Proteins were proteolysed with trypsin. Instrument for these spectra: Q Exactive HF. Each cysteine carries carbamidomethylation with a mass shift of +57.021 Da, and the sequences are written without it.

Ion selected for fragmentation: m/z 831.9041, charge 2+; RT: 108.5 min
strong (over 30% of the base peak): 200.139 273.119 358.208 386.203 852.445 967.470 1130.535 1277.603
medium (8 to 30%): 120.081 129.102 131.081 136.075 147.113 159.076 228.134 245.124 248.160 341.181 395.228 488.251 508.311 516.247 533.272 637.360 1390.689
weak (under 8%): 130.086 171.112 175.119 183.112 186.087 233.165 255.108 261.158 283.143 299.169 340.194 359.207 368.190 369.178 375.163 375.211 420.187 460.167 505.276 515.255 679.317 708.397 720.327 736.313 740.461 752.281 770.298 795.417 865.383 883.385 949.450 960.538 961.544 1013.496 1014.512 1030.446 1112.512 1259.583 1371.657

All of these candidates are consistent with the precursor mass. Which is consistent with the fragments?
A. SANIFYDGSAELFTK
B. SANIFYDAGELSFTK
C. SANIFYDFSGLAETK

Answer A: SANIFYDGSAELFTK. Matches (b and y ions) = 16 for A, 12 for B and 11 for C.

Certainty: 99%
Ions assigned:
120.081  imm F
129.102  y1-18
130.086  y1-17
131.081  a2
136.075  imm Y
147.113  y1
159.076  b2
186.087  int AN
200.139  int NI-28
228.134  int NI
233.165  int IF-28
245.124  a3
248.160  y2
255.108  b3-18
261.158  int IF
273.119  b3
299.169  int ANI
358.208  a4
368.190  b4-18
369.178  b4-17
386.203  b4
395.228  y3
505.276  a5
508.311  y4
515.255  b5-18
516.247  b5-17
533.272  b5
637.360  y5
708.397  y6
795.417  y7
852.445  y8
967.470  y9
1130.535  y10
1259.583  y11-18
1277.603  y11
1390.689  y12